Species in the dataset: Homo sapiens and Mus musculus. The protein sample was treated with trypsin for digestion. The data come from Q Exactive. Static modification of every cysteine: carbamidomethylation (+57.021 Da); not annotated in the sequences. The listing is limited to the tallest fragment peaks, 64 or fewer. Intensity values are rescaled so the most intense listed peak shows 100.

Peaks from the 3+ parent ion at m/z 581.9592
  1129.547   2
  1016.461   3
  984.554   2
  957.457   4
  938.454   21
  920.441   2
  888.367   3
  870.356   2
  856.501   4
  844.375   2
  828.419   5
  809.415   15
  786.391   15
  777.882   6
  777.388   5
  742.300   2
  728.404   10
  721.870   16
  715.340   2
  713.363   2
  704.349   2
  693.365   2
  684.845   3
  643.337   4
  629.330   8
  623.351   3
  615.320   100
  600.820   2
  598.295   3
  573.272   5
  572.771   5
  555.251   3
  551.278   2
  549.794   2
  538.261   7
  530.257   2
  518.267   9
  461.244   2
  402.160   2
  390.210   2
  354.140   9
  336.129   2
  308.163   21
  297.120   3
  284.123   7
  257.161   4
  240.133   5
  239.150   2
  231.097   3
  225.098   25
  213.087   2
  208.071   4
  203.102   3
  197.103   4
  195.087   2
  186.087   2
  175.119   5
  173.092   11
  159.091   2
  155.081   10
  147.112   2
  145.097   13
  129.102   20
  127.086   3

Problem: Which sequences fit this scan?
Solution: ATEGQGSEQKIPGATNR
ID confidence: confident, 99%
Runners-up: -

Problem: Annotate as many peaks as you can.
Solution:
a2	145.097
b2-18	155.081
b2	173.092
y1	175.119
int. GQ	186.087
int. TE-28	203.102
int. TE-18	213.087
int. TE	231.097
int. QK	257.161
b3-18	284.123
y6^2+	308.163
y3	390.210
int. QGSE	402.160
y4	461.244
y5	518.267
y6-17	598.295
y11^2+	600.820
y6	615.320
y12^2+	629.330
y13-17^2+	684.845
y13^2+	693.365
y14-17^2+	713.363
y14^2+	721.870
y7	728.404
b8-18	742.300
y15-18^2+	777.388
y15-17^2+	777.882
y15^2+	786.391
y8	856.501
b9-18	870.356
b9	888.367
y9	984.554
b10	1016.461
b11	1129.547

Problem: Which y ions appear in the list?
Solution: y1, y3, y4, y5, y6, y7, y8, y9, y11, y12, y13, y14 and y15.

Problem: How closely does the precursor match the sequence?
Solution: Computed m/z 581.9589, giving +0.6 ppm error.